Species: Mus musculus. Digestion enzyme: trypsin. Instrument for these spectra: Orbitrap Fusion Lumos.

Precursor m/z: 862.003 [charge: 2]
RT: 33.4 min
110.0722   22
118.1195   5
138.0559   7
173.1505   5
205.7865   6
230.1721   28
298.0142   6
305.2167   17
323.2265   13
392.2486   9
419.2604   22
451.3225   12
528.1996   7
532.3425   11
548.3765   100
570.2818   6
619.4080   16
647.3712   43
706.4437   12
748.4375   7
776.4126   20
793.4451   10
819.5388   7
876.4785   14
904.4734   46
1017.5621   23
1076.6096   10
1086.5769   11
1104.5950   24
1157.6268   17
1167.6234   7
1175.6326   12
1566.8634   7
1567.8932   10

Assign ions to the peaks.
[(451.32, "y(1) +K[+304.2071]"), (548.38, "y(2) +P"), (619.41, "y(3) +A"), (706.44, "y(4) +S"), (819.54, "y(5) +L"), (419.26, "b(1) +[+304.2071]-N"), (532.34, "b(2) +L"), (647.37, "b(3) +D"), (776.41, "b(4) +E"), (904.47, "b(5) +Q"), (1017.56, "b(6) +L"), (1104.60, "b(7) +S"), (1175.63, "b(8) +A"), (1086.58, "b(7)-H2O"), (1157.63, "b(8)-H2O"), (876.48, "a(5)"), (305.22, "whole tag")]

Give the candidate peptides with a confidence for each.
[+304.2071]-NLDEQLSAPK[+304.2071]
Chance of being right: 0.99

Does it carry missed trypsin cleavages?
None present.

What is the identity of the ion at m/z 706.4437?
The ion at m/z 706.4437 is y(4), corresponding to the last 4 residues (SAPK), charge 1+.

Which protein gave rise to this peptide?
CCR4-NOT transcription complex subunit 1 (Cnot1, Q6ZQ08), residues 1310 to 1319.

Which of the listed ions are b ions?
b1, b2, b3, b4, b5, b6, b7 and b8.